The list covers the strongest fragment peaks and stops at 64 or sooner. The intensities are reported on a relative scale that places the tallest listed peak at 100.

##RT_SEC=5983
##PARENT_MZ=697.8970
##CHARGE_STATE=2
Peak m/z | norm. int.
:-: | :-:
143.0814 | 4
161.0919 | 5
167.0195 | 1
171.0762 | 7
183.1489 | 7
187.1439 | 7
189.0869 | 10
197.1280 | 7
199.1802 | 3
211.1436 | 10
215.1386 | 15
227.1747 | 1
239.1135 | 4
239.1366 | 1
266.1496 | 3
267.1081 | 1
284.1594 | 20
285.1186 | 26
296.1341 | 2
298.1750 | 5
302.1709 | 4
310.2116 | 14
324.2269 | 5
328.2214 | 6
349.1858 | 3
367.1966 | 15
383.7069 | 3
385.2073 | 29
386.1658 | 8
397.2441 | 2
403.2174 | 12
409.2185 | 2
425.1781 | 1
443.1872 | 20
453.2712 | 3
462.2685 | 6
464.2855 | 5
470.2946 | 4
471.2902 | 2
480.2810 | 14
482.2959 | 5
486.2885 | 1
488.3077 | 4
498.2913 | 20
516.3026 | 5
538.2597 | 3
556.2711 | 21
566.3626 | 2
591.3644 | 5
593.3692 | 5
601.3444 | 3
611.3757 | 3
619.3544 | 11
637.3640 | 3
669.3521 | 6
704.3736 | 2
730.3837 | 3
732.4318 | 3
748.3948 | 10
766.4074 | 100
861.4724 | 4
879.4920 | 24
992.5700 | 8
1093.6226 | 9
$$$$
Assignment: STLTLIPLLGTHE, 99%
PTMs: none
Formula: C63H107N15O20
Theoretical neutral mass: 1393.7817 Da
Cleavages seen: 10 of 12
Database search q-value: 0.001
Termini: one end was not made by the enzyme
Residues whose order the peaks leave open: S1-T2, H12-E13
Peak assignments: 161.0919 = a2+; 171.0762 = b2-H2O+; 183.1489 = int. IP-CO; 187.1439 = int. TL-CO; 189.0869 = b2+; 197.1280 = int. TL-H2O; 199.1802 = int. LI-CO; 211.1436 = int. IP; 215.1386 = int. TL; 227.1747 = int. LI; 239.1135 = int. TH; 267.1081 = y2-H2O+; 284.1594 = b3-H2O+; 285.1186 = y2+; 296.1341 = int. GTH; 302.1709 = b3+; 310.2116 = int. LTL-H2O; 324.2269 = int. LIP; 328.2214 = int. LTL; 383.7069 = y7++; 385.2073 = b4-H2O+; 386.1658 = y3+; 403.2174 = b4+; 409.2185 = int. LGTH; 425.1781 = y4-H2O+; 443.1872 = y4+; 482.2959 = int. PLLGT; 488.3077 = a5+; 498.2913 = b5-H2O+; 516.3026 = b5+; 538.2597 = y5-H2O+; 556.2711 = y5+; 611.3757 = b6-H2O+; 619.3544 = int. PLLGTH; 669.3521 = y6+; 748.3948 = y7-H2O+; 766.4074 = y7+; 861.4724 = y8-H2O+; 879.4920 = y8+; 992.5700 = y9+; 1093.6226 = y10+

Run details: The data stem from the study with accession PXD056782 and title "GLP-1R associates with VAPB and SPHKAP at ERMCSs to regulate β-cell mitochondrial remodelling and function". Source species: Rattus norvegicus. The protein sample was treated with trypsin for digestion. Acquisition: HCD on Q Exactive.